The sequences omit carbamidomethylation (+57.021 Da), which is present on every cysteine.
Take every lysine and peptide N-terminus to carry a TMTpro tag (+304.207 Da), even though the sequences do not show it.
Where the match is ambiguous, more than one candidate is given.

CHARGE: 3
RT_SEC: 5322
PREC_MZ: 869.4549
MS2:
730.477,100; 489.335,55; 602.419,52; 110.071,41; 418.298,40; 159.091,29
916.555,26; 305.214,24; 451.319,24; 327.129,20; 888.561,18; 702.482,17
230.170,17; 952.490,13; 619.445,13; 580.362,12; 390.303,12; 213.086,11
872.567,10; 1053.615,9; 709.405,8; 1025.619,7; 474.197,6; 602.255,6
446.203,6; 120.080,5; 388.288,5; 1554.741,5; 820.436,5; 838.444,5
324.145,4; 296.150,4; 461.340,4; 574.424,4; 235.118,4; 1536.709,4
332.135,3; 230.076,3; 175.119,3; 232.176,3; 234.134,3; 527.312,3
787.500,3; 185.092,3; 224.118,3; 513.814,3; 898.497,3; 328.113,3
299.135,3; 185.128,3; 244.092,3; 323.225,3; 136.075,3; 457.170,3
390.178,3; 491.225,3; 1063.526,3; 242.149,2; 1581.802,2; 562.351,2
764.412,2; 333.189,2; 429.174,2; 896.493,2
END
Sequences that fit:
1. LALQWHPDNFQNEEEK (confidence 99%)
Modifications: only the fixed ones; Monoisotopic mass: 2605.3422 Da; Explained intensity: 85%; Backbone bonds with an ion: 11 of 15; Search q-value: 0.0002; Order not shown by the fragments: P7-Q11
Peaks accounted for:
imm H 110.07
imm F 120.08
imm W 159.09
internal PD-CO 185.09
internal AL 185.13
internal PD 213.09
internal DN 230.08
internal HP 235.12
internal LQ 242.15
internal NE 244.09
internal WH-CO 296.15
intact tag 305.21
internal WH 324.15
internal PDN 327.13
internal NFQ 390.18
a1 390.30
b1 418.30
y1 451.32
a2 461.34
internal PDNF 474.20
b2 489.34
b6^2 527.31
y2-H2O 562.35
a3 574.42
y2 580.36
internal PDNFQ 602.26
b3 602.42
a4 702.48
y3 709.41
b4 730.48
y4-H2O 820.44
y4 838.44
a5 888.56
b5 916.56
y5 952.49
a6 1025.62
b6 1053.62
y6-NH3 1063.53
y10-NH3 1536.71

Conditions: The sample was sourced from Mus musculus. Sample details: material: chondrocytes; extract: total protein (unenriched); fraction: 06. Protein digestion was performed with trypsin. Spectra were acquired on Orbitrap Fusion Lumos.